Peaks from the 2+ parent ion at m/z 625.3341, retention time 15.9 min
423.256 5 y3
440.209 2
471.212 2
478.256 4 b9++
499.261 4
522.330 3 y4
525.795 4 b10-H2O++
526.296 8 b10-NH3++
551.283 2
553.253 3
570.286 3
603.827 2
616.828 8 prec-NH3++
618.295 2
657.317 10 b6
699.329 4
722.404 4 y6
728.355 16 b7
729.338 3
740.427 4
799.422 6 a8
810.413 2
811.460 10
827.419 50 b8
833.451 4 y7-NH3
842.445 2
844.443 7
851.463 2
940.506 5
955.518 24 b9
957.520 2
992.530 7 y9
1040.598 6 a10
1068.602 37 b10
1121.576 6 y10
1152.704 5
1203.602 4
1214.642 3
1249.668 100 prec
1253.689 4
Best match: KEAAQEAVKLY (confident, 99%)
Elemental formula: C56H92N14O18
Calculated monoisotopic mass: 1248.6714 Da
Explained intensity: 79%
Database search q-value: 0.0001
Protein: Heterogeneous nuclear ribonucleoprotein Q (SYNCRIP, O60506)
Residues: 213-223
Neutral mass: 1248.654 Da

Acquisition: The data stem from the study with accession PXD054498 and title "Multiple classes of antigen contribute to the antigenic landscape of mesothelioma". The sample is from Homo sapiens. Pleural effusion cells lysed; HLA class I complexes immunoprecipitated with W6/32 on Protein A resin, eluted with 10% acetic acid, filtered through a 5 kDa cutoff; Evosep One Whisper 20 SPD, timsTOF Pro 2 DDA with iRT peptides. Sample conditions: material: pleural effusion cells; clinical group: epithelioid malignant pleural mesothelioma; extract: HLA class I peptides (W6/32 immunoprecipitation). The peptides were measured without protease digestion. The spectra were recorded on Bruker Daltonics timsTOF series.